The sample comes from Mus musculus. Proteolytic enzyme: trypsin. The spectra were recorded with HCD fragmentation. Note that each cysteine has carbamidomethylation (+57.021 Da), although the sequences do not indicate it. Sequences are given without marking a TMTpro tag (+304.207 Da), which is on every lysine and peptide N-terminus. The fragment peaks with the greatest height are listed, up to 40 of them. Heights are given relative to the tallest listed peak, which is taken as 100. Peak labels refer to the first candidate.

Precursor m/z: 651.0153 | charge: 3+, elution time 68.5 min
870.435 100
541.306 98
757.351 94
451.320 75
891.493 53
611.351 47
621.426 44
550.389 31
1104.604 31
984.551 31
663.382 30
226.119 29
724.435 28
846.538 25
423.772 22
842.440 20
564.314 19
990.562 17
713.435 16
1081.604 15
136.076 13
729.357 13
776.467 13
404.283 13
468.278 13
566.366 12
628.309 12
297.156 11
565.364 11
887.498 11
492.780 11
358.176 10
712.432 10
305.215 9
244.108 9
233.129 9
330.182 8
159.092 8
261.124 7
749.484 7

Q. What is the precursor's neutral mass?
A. Take the m/z, subtract 1.00728, multiply what remains by 3, and you get 1950.024 Da.

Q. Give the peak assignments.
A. 451.320 (y1 +K); 611.351 (y2 +C); 724.435 (y3 +L); 887.498 (y4 +Y); 984.551 (y5 +P); 492.780 (y5++); 1081.604 (y6 +P); 541.306 (y6++); 468.278 (b1 +Y); 628.309 (b2 +C); 757.351 (b3 +E); 870.435 (b4 +L); 729.357 (a3); 842.440 (a4); 233.129 (int PY-CO); 261.124 (int PY); 358.176 (int PPY); 136.076 (immonium Y); 305.215 (intact tag)

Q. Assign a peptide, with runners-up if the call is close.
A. YCELPPYLCK [99%]

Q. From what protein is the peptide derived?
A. Lysophospholipase D GDPD1 (Gdpd1, Q9CRY7), residues 106 to 115.